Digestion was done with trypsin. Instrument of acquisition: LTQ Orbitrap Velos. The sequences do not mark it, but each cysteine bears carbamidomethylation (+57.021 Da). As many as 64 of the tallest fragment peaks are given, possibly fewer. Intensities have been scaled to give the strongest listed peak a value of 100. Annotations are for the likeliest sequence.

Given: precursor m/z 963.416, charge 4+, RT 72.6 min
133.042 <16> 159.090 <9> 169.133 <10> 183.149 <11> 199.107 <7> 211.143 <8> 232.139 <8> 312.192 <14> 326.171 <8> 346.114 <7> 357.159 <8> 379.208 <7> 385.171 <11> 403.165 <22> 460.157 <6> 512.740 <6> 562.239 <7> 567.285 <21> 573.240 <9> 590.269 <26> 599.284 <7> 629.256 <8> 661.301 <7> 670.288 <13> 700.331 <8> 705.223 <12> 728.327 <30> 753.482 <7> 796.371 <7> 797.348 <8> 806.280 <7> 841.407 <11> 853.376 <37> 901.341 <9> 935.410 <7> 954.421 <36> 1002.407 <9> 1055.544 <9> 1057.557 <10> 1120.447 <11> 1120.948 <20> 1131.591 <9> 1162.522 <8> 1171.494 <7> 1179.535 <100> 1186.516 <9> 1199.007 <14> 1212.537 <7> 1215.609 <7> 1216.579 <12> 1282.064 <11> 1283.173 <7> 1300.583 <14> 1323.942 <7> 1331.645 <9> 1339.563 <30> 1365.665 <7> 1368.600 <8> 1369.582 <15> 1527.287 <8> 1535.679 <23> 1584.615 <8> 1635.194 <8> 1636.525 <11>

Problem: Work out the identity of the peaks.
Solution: 232.14 y2 +GR, 379.21 y3 +F, 567.29 y5 +TS, 853.38 y9, 954.42 y10 +T, 1179.54 y12 +PQ, 590.27 y12^2+, 1339.56 y13 +C, 670.29 y13^2+, 1535.68 y15 +PV, 1120.45 y21^2+, 1368.60 y26^2+, 403.17 b3 +IEC, 629.26 b5 +PE, 728.33 b6 +V, 841.41 b7 +L, 1186.52 b10 +NCA, 1162.52 y12-NH3, 700.33 a6, 183.15 PI-CO internal, 199.11 TP internal, 211.14 PI internal, 312.19 PIT internal, 326.17 PEV internal, 346.11 NCA internal, 357.16 CPV internal, 385.17 PTGE internal, 460.16 NCAN internal, 133.04 Imm-C(cam), 1120.95 y21^2+ M+1

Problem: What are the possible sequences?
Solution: IECPEVLNCANPITPTGECCPVCPQTGGGDTSFGR (99%)

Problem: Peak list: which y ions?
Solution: y2, y3, y5, y9, y10, y12, y13, y15, y21 and y26.

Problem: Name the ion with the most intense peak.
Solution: The ion at m/z 1179.535 is y12, corresponding to the last 12 residues (PQTGGGDTSFGR), charge 1+.